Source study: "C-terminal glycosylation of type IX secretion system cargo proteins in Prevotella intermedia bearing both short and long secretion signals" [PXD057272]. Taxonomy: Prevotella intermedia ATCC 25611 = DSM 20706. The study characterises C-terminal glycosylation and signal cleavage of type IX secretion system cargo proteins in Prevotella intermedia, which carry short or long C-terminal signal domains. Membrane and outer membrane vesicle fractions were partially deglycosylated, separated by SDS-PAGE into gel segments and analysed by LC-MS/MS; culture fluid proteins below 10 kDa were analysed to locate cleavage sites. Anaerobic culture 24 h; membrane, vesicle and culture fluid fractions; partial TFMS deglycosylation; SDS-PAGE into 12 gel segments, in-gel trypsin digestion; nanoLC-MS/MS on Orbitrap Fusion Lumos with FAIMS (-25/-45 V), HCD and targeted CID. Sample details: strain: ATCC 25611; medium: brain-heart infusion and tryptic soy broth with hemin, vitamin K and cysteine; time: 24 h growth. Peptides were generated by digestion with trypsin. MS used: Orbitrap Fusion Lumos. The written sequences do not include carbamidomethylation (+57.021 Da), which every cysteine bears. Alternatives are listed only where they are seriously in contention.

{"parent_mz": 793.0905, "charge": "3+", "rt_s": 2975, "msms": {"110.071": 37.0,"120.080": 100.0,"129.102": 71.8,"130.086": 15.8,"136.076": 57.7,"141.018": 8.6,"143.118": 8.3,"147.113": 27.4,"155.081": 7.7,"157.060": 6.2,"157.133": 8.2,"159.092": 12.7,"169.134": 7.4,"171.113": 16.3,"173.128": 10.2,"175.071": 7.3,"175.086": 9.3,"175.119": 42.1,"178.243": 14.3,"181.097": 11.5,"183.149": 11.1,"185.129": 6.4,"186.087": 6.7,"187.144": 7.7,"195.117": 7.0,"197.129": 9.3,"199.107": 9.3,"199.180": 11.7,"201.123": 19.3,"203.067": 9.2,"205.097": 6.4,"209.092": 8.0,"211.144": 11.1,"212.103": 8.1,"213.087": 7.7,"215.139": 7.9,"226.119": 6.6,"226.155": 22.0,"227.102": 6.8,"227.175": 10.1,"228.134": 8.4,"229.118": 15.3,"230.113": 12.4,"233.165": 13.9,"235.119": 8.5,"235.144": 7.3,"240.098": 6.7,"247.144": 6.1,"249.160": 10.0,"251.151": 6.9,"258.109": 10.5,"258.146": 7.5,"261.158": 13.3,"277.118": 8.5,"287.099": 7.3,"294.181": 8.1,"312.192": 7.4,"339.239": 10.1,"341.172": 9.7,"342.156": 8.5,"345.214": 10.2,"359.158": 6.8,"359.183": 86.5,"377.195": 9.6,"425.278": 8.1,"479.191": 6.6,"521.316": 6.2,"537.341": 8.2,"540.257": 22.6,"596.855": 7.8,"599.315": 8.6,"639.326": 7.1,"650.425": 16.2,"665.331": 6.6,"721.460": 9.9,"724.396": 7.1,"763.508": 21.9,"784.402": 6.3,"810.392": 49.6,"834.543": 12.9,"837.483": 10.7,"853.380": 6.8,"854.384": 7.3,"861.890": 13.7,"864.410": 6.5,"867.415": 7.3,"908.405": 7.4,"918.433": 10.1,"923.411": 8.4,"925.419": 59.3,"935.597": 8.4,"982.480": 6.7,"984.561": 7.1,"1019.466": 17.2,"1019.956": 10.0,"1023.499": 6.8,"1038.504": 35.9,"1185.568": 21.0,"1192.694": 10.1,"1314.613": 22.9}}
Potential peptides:
1. LPKPTLLATQEFLDGNVYW[Oxidation]R | 75%
Precursor neutral mass: 2376.250 Da
Fragment ions: F immonium = 120.080 | Y immonium = 136.076 | W immonium = 159.092 | y1+ = 175.119 | a2+ = 183.149 | b2+ = 211.144 | internal DGN = 287.099 | internal PTL-H2O = 294.181 | internal PTL = 312.192 | b3+ = 339.239 | internal TQE = 359.158 | y2-H2O+ = 359.183 | y2+ = 377.195 | internal PTLL = 425.278 | b5+ = 537.341 | y3+ = 540.257 | b11++ = 596.855 | y4+ = 639.326 | b6+ = 650.425 | b7+ = 763.508 | y6+ = 810.392 | b8+ = 834.543 | y7+ = 925.419 | b9+ = 935.597 | y8+ = 1038.504 | y9+ = 1185.568 | b11+ = 1192.694 | y10+ = 1314.613